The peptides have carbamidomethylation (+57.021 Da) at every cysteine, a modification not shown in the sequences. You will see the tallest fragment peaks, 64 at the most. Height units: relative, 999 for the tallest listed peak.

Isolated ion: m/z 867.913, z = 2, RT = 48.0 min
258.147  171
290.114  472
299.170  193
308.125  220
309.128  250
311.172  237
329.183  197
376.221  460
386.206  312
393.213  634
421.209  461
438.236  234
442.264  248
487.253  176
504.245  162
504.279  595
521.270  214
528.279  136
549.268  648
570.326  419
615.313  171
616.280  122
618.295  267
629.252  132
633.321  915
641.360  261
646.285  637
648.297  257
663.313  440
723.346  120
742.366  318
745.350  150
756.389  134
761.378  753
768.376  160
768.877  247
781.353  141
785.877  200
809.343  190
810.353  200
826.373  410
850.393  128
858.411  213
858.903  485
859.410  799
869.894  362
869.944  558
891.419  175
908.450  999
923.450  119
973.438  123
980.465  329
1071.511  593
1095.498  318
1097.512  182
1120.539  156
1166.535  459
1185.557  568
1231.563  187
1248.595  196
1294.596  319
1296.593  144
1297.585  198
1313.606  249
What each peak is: 908.450 (y7); 633.321 (y5); 859.410 (precursor-H2O(2+) isotope); 761.378 (y6); 646.285 (b6-H2O); 393.213 (a4); 504.279 (y4); 1071.511 (y8); 1185.557 (y9); 858.903 (precursor-H2O(2+)); 290.114 (b3-H2O); 421.209 (b4); 376.221 (y3); 308.125 (b3); 1297.585 (y10-H2O isotope); 809.343 (b7-H2O); 487.253 (y4-NH3); 891.419 (y7-NH3); 258.147 (y2-NH3); 615.313 (y5-H2O); 1296.593 (y10-H2O)
Match: YSGLENYFQEQTQK
Conf.: 0.90
Also possible: -
Modifications: none; Calculated monoisotopic mass: 1733.7897 Da; Explained intensity: 48%; Backbone bonds with an ion: 9 of 13; Residues whose order the peaks leave open: Y1-G3, T12-K14

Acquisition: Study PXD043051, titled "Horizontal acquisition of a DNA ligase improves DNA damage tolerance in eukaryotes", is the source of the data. Source organism: Adineta vaga. Sample details: material: whole animal soluble protein extract. Digestion enzyme: trypsin. Mass spectrometer: timsTOF Pro.